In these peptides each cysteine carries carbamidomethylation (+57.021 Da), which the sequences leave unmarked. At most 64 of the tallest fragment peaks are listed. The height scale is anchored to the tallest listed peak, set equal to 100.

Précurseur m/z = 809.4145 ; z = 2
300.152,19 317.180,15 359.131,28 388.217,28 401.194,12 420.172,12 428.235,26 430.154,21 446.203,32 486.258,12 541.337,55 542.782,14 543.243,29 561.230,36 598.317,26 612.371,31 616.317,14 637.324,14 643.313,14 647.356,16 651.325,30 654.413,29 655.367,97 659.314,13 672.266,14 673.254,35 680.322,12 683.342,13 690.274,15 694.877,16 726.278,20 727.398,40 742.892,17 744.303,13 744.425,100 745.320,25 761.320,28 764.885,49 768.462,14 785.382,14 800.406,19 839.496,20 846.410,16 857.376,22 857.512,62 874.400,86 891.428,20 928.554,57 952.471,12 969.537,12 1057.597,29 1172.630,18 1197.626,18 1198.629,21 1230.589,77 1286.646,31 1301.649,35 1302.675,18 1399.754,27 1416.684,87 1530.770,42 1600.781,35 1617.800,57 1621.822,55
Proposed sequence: SMLNDEAIKVEALNA
Confidence: 99%
Molecular formula: C68H116N18O25S | Monoisotopic mass: 1616.8080 Da | Taxon: Flavobacterium johnsoniae | Precursor neutral mass: 1616.814 Da | Stretches of unproven order: K9-E11, L13-N14
Annotated peaks: 317.180: y3; 388.217: y4; 744.425: y7; 857.512: y8; 928.554: y9; 1057.597: y10; 1172.630: y11; 1286.646: y12; 1399.754: y13; 1530.770: y14; 446.203: b4; 561.230: b5; 690.274: b6; 761.320: b7; 874.400: b8; 1230.589: b11; 1301.649: b12; 651.325: b12++; 764.885: b14++; 300.152: y3-NH3; 598.317: y6-H2O; 727.398: y7-NH3; 839.496: y8-H2O; 672.266: b6-H2O; 673.254: b6-NH3; 857.376: b8-NH3; 800.406: prec-H2O++; 430.154: int. NDEA

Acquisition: Sampled organism(s): Flavobacterium johnsoniae. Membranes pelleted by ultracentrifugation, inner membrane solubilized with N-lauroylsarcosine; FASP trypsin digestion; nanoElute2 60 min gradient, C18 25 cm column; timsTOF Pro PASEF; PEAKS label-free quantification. The digest was prepared with trypsin. These spectra were measured on timsTOF Pro.